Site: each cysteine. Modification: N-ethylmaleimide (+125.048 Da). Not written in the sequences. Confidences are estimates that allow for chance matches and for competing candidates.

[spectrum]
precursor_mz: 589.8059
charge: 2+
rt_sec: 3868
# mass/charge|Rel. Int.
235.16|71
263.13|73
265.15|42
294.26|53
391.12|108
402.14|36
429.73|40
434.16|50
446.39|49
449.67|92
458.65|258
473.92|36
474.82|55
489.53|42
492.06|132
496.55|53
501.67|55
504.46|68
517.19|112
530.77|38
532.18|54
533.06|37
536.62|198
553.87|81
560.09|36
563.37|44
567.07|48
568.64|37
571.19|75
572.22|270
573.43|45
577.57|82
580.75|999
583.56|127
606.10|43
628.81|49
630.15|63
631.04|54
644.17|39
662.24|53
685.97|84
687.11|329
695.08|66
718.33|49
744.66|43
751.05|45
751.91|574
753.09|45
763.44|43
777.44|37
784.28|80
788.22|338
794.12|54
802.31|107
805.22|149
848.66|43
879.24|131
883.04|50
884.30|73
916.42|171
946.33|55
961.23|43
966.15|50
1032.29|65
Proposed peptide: DFQTGLDALAK (0.99)
Molecular formula: C52H83N13O18; Calculated mass: 1177.5979 Da; Precursor mass error: -0.6 ppm; Share of listed intensity explained: 46%; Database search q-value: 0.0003; Observed mass: 1177.597 Da; Residues the ladder does not order: D1-F2, A8-L9
Fragment ions: precursor-H2O^2 at 580.75; y8 at 788.22; y7 at 687.11; y9^2 at 458.65; y9 at 916.42; b4 at 492.06; y5 at 517.19; b3 at 391.12; y9-H2O^2 at 449.67; b2 at 263.13; a2 at 235.16; b10 at 1032.29; y6 at 630.15; b6 at 662.24; b9 at 961.23; b6-H2O at 644.17; b7 at 777.44; y4 at 402.14

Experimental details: The digesting enzyme was trypsin. MS2 spectra: CID, acquired on Orbitrap Fusion Lumos. Low-resolution MS/MS; allow 0.5 m/z on fragment masses.